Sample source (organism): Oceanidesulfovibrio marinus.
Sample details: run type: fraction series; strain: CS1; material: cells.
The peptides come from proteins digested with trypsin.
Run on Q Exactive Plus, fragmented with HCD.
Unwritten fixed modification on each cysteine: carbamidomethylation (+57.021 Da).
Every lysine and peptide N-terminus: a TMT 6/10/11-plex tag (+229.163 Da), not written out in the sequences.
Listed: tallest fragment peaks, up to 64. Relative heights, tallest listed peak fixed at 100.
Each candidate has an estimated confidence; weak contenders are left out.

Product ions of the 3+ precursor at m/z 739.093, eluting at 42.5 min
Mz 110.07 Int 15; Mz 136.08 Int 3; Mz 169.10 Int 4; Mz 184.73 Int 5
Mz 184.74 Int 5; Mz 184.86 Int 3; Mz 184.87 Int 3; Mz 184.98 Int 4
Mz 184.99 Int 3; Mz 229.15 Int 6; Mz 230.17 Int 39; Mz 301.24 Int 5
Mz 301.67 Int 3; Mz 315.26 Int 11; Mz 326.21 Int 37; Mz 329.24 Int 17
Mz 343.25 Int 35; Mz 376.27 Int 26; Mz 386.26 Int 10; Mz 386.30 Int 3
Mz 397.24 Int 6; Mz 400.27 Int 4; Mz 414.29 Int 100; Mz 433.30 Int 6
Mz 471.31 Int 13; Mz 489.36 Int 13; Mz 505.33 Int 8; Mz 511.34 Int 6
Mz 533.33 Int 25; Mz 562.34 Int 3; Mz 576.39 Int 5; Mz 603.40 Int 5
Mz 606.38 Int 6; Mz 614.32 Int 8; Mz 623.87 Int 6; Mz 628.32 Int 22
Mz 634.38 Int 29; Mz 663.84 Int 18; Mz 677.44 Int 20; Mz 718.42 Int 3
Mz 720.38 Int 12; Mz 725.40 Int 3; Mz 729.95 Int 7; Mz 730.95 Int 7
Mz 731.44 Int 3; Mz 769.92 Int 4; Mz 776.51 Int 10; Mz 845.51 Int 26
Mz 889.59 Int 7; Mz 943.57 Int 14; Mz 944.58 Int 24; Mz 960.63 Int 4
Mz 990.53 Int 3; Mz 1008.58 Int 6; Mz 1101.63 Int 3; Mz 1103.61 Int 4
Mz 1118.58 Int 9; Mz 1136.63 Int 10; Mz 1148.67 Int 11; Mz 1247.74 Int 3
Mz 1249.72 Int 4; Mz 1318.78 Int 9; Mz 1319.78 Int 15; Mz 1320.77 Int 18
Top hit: LLTETSEDHALVTSLK, very strong, 99%
Modifications: only the fixed ones | Elemental formula: C92[13C]8H169N21[15N]2O32 | Cleavages seen: 9 of 15 | Neutral mass: 2214.257 Da | Residues whose order the peaks leave open: L2-D8
Fragment annotation:
230.17	cleaved tag
343.25	b1
376.27	y1
628.32	b9^2
677.44	y4
663.84	b10^2
110.07	immonium H
489.36	y2
720.38	b11^2
315.26	a1
776.51	y5
1118.58	b8
889.59	y6
576.39	y3
960.63	y7
769.92	b12^2